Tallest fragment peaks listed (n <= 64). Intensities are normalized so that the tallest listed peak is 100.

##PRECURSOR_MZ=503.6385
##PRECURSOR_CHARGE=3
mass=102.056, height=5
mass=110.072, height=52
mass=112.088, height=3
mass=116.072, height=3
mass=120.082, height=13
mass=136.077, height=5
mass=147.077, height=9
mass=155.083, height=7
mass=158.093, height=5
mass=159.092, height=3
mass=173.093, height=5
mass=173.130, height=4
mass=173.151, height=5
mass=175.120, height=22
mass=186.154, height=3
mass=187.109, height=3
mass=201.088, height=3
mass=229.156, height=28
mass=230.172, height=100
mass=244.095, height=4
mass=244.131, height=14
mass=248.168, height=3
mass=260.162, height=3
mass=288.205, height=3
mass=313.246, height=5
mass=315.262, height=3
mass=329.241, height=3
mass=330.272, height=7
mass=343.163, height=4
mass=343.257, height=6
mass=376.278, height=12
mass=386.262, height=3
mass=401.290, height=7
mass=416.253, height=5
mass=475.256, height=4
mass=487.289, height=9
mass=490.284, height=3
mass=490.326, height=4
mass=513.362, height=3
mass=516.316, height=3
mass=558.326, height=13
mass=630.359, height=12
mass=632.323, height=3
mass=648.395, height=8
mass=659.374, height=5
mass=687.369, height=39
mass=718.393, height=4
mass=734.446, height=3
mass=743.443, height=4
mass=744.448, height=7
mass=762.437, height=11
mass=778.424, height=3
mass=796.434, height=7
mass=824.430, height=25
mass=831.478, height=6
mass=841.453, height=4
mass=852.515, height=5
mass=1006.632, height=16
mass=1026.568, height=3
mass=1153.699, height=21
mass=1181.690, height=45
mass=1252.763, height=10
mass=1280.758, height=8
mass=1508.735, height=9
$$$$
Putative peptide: (tmt)-WAAEHK(tmt)VPL
ID confidence: 0.99
Molecular formula: C66[13C]8H115N15[15N]2O16
Monoisotopic mass: 1507.8917 Da
Bond coverage: 7 of 8
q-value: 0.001
Stretches of unproven order: P8-L9
Explained peaks: cleaved tag at 230.172, imm. H at 110.072, b6 at 1181.690, b4 at 687.369, y2 at 229.156, b5 at 824.430, a6 at 1153.699, b3 at 558.326, a7 at 1252.763, b2 at 487.289, b7 at 1280.758, a5 at 796.434, imm. E at 102.056, a4 at 659.374, b1 at 416.253, imm. W at 159.092

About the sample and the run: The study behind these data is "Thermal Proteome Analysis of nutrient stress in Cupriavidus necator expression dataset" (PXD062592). The biological source of the sample is Cupriavidus necator H16. Conditions of this sample: strain: H16; material: cells. The proteins underwent trypsin digestion. The instrument in this experiment was Q Exactive. These are deconvoluted peaks, so an ion of higher charge, the precursor included, can appear at its 1+ m/z.